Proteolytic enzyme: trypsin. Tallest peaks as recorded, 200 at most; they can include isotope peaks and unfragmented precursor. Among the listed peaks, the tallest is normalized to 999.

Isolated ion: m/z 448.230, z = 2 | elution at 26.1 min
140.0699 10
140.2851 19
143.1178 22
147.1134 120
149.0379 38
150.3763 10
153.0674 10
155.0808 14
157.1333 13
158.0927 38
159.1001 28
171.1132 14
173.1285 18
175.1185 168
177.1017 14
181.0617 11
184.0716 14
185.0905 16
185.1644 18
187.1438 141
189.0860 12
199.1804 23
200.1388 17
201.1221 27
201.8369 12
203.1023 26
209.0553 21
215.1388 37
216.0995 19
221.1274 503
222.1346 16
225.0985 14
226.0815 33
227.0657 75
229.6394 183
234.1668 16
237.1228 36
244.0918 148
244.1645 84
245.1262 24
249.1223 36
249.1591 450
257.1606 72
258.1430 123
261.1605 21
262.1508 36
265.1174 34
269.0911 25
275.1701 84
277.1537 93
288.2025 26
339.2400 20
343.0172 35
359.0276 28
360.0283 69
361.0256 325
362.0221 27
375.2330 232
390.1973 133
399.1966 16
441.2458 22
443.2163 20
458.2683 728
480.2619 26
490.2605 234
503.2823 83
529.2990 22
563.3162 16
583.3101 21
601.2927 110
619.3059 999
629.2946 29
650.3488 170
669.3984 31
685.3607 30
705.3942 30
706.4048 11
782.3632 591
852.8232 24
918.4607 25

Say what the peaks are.
y1-NH3: 158.0927
internal LS-CO: 173.1285
y1: 175.1185
internal LS: 201.1221
y4-NH3²⁺: 237.1228
y2-NH3: 245.1262
a2: 249.1591
y2: 262.1508
b2: 277.1537
y3: 375.2330
y4: 490.2605
y5-H2O: 601.2927
y5: 619.3059
y6: 782.3632

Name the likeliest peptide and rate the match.
LYEDLSR (high)

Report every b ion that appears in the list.
b2.